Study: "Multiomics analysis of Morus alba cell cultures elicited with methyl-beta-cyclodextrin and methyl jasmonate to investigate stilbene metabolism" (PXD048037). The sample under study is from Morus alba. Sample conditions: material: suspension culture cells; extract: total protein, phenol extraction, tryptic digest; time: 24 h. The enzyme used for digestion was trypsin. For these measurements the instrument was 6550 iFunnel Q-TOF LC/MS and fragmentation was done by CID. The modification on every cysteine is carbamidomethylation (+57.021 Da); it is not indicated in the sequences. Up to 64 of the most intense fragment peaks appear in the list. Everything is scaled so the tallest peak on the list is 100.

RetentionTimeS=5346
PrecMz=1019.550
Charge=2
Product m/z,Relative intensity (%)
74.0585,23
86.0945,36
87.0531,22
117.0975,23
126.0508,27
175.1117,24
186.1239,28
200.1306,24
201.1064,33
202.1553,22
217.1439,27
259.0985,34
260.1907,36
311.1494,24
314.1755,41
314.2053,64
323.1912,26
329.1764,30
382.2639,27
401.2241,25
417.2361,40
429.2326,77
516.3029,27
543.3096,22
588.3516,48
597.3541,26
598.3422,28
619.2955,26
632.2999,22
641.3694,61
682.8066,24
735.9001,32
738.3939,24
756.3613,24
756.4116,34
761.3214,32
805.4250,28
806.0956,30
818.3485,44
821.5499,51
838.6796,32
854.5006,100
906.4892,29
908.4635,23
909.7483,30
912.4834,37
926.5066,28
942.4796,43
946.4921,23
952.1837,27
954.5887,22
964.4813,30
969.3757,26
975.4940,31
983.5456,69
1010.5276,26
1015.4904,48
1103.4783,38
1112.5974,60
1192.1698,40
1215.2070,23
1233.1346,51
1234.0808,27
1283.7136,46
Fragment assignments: 417.2361 [y3], 516.3029 [y4], 854.5006 [y8], 983.5456 [y9], 1112.5974 [y10], 805.4250 [y15^2], 314.2053 [b3], 429.2326 [b4], 756.4116 [b7], 926.5066 [b9], 738.3939 [b7-18], 1010.5276 [prec-18^2], 74.0585 [imm(T)], 86.0945 [imm(L/I)]
Candidate: VLTDLVDGLEEPAVAVELR, probability 0.90
Formula: C90H152N22O31
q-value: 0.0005
Source protein: phosphoglucomutase (alpha-D-glucose-1,6-bisphosphate-dependent) (L484_001565, W9SPR1)
Order not shown by the fragments: V1-T3, L5-D7, G8-L9, P12-A15, E17-R19